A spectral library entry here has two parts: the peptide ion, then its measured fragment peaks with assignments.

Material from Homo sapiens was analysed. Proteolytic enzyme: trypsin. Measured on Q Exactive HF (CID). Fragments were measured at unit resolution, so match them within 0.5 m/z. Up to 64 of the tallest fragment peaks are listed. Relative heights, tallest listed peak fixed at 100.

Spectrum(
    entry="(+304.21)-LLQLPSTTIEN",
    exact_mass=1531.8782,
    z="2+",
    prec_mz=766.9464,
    mz_array=[1372.8,1272.7,1271.8,1158.7,1115.6,1057.7,983.5,956.7,875.2,874.4,860.3,773.6,772.5,761.4,758.5,757.9,750.2,749.3,747.0,745.3,744.3,743.4,742.5,735.5,734.6,733.6,732.2,731.2,728.3,708.5,700.9,692.0,680.4,663.7,660.3,659.4,649.3,648.4,636.5,629.3,628.0,627.4,611.3,593.2,580.0,577.3,573.3,570.9,562.0,558.1,548.5,531.3,504.4,503.4,502.4,501.4,500.2,476.3,451.3,418.3,375.2,321.2,262.1,244.2],
    intensity_array=[7.0,18.7,64.6,29.0,19.8,16.7,7.0,9.8,6.5,20.5,8.2,6.5,38.2,7.3,11.3,21.2,15.1,88.1,6.4,6.4,29.5,15.1,7.3,12.0,9.7,11.2,11.8,16.2,10.4,7.7,41.3,7.6,9.4,6.7,16.8,73.1,6.9,7.8,10.2,44.8,16.7,100.0,9.8,8.4,9.0,16.2,7.8,23.0,32.9,8.5,6.5,30.0,11.0,19.2,19.2,21.4,11.6,12.8,9.3,33.8,6.8,6.4,12.9,11.9],
    label=["a10","b9 isotope","b9","b8","y10","b7","","b6","y8 isotope","y8","","b4 isotope","b4","y7","","precursor-H2O++","","","","y7-NH3 isotope","y7-NH3","y7-H2O","","","","","","","","","","","","","b3 isotope","b3","","","","","","","","","","y5","","","","","","b2","","","","","","y4","","b1","y3","","y2","y2-H2O"]
)
Estimated confidence: 0.99